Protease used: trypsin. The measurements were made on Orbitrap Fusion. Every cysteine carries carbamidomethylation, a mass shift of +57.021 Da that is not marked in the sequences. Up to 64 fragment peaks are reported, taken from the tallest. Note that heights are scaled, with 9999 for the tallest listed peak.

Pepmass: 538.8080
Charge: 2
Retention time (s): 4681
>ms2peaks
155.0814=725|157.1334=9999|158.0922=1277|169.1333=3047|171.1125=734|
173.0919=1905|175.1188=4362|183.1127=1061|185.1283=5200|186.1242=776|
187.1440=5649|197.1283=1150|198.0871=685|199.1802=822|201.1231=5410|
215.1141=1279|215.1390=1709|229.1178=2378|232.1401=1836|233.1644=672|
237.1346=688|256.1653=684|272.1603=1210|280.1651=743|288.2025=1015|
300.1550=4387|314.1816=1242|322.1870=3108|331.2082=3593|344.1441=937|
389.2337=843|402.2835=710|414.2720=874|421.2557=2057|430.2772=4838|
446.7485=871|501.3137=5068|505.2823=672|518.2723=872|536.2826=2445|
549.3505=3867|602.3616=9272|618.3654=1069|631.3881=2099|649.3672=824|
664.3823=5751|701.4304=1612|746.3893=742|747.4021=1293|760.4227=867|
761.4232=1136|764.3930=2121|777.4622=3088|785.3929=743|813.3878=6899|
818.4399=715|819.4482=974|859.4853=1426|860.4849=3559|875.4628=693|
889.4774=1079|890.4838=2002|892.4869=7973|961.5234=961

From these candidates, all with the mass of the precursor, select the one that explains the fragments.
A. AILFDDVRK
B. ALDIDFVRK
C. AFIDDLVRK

B, ALDIDFVRK. b and y ion matches: 4 for A, 9 for B and 1 for C.

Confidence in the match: high, 99%
Peak annotations: a2 at 157.1334, y7 at 892.4869, y5 at 664.3823, b2 at 185.1283, b3 at 300.1550, y4 at 549.3505, y6 at 777.4622, a3 at 272.1603, DID internal at 344.1441, DFVR internal at 518.2723, y7^2+ at 446.7485, y6^2+ at 389.2337, y3 at 402.2835, y7-NH3 at 875.4628
Likely also present: LAHVDYGGPVTAVVGR, 3+, precursor 537.63. Ions: y1 at 175.1188, y2 at 232.1401, b3 at 322.1870, y3 at 331.2082, b4 at 421.2557, y4 at 430.2772, y5 at 501.3137, b5 at 536.2826, y6 at 602.3616, y7 at 701.4304, b8 at 813.3878